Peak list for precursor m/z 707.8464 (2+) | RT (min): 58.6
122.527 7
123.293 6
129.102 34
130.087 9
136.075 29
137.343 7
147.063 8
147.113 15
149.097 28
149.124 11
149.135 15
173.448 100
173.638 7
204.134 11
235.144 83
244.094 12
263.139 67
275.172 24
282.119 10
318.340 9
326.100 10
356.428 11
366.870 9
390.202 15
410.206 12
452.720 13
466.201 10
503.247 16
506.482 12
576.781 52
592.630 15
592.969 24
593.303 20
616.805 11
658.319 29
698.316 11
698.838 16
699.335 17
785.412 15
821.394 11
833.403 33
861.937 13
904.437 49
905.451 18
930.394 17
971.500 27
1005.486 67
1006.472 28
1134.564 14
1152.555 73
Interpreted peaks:
* 147.113 = y1 +K
* 204.134 = y2 +G
* 275.172 = y3 +A
* 390.202 = y4 +D
* 833.403 = y8
* 904.437 = y9 +A
* 452.720 = y9(2+)
* 1005.486 = y10 +T
* 503.247 = y10(2+)
* 1152.555 = y11 +F
* 576.781 = y11(2+)
* 658.319 = y12(2+) +Y
* 263.139 = b2 +VY
* 410.206 = b3 +F
* 129.102 = y1-H2O
* 130.087 = y1-NH3
* 235.144 = a2
* 698.838 = prec-H2O(2+)
* 699.335 = prec-NH3(2+)
* 244.094 = int DAG
* 136.075 = immonium Y
Proposed peptide: VYFTADEAKDAGK
Confidence: 0.99
PTMs: none
Formula: C63H95N15O22
Calculated monoisotopic mass: 1413.6776 Da
Intensity explained: 58%
Backbone bonds with an ion: 9 of 12
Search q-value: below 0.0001
Observed mass: 1413.678 Da
Order taken from the database: D6-K9

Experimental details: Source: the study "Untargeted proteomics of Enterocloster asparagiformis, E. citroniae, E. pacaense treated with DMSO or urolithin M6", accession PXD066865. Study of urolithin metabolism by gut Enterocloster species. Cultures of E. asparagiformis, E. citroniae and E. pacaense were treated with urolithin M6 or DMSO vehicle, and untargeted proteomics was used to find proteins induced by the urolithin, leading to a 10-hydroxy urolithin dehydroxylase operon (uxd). Recorded for this sample: material: cell lysate; treatment: vehicle (DMSO); time: 4 h. Protein digestion was performed with trypsin. Note that the instrument was Orbitrap Fusion.